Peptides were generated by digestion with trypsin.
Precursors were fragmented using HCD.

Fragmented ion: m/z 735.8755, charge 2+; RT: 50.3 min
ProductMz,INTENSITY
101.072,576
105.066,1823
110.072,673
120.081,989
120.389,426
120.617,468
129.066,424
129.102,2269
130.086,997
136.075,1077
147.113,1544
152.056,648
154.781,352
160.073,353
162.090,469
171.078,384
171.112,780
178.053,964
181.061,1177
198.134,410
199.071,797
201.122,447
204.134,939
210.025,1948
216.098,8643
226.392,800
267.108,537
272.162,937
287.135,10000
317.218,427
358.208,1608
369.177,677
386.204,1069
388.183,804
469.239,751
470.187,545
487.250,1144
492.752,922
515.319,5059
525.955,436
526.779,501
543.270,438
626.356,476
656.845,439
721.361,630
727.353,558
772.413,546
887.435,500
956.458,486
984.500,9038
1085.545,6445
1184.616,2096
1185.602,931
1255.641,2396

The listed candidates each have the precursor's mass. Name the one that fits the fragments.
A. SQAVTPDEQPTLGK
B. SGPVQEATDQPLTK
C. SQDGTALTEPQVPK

Answer: A, SQAVTPDEQPTLGK. The counts of b and y ions that match are 15 for A, 2 for B and 3 for C.

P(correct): 99%
Ion assignments: 287.135 is b3, 984.500 is y9, 216.098 is b2, 1085.545 is y10, 515.319 is y5, 1255.641 is y12, 129.102 is y1-H2O, 1184.616 is y11, 358.208 is a4, 147.113 is y1, 487.250 is b5, 386.204 is b4, 130.086 is y1-NH3, 204.134 is y2, 272.162 is int. AVT, 492.752 is y9++, 199.071 is b2-NH3, 171.112 is int. AV, 469.239 is b5-H2O, 369.177 is b4-NH3, 101.072 is imm(Q), 727.353 is parent-NH3++, 772.413 is y7, 470.187 is int. PDEQ, 626.356 is y6-NH3, 201.122 is int. VT, 543.270 is y10++, 317.218 is y3